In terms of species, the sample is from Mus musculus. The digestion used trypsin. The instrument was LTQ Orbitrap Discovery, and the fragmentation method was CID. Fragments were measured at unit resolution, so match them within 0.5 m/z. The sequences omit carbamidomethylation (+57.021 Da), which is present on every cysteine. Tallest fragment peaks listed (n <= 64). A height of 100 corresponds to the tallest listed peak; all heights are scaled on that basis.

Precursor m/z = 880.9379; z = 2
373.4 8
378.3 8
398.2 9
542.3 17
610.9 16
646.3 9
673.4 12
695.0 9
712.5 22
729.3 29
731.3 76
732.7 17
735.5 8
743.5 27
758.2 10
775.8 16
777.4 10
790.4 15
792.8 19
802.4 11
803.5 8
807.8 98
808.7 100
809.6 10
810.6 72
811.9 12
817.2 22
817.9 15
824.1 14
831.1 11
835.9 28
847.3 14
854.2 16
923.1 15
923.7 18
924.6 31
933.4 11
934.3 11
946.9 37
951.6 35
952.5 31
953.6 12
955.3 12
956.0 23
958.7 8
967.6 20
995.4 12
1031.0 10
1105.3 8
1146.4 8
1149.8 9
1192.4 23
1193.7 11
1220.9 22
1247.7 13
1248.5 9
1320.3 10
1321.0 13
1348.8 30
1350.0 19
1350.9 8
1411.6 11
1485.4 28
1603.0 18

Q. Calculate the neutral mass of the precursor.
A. First m/z − 1.00728, then × 2: 1759.861 Da.

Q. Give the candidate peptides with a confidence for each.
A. ASRSLSEGYPTAQHEK
ID confidence: high, 99%

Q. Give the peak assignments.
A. 731.3 [b7], 810.6 [y7], 951.6 [b9], 1149.8 [b11], 1348.8 [b13], 1350.0 [b13 13C], 1603.0 [y14]

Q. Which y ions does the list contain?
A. y7 and y14.

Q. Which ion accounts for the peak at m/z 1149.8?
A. Assignment for m/z 1149.8: b11, i.e. the first 11 residues (ASRSLSEGYPT), charge 1+.